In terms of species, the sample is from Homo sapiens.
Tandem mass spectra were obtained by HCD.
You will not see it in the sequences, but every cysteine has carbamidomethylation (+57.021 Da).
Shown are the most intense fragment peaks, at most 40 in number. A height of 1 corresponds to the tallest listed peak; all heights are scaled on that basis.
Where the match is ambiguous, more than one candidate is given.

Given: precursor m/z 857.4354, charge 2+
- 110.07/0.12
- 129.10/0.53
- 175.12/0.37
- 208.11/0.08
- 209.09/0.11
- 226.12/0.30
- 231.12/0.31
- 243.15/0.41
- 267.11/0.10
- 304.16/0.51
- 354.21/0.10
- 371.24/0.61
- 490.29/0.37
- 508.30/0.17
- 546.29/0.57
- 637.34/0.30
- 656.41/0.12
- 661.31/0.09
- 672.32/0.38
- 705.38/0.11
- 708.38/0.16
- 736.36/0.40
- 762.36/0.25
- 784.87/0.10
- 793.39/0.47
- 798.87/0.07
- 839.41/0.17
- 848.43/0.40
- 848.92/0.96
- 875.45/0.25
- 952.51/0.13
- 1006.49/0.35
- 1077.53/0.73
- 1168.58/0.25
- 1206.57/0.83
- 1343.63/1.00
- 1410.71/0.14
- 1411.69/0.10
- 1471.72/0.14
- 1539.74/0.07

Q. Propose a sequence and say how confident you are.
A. KNKHEAMITDLEER (high, 99%)

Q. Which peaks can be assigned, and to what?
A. y1 +R = 175.12; y2 +E = 304.16; y4 +LE = 546.29; y5 +D = 661.31; y6 +T = 762.36; y7 +I = 875.45; y8 +M = 1006.49; y9 +A = 1077.53; y10 +E = 1206.57; y11 +H = 1343.63; y11^2+ = 672.32; y12 +K = 1471.72; y12^2+ = 736.36; y13^2+ +N = 793.39; b2 +KN = 243.15; b3 +K = 371.24; b4 +H = 508.30; b5 +E = 637.34; b6 +A = 708.38; b7 +M = 839.41; b8 +I = 952.51; b10 +TD = 1168.58; b12 +LE = 1410.71; b13 +E = 1539.74; y13-NH3^2+ = 784.87; b2-NH3 = 226.12; b3-NH3 = 354.21; b4-H2O = 490.29; parent-H2O^2+ = 848.43; parent-NH3^2+ = 848.92; internal-HE = 267.11; Imm-H = 110.07

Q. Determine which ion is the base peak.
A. mz=1343.63; ion=y11; description=the last 11 residues (HEAMITDLEER), charge 1+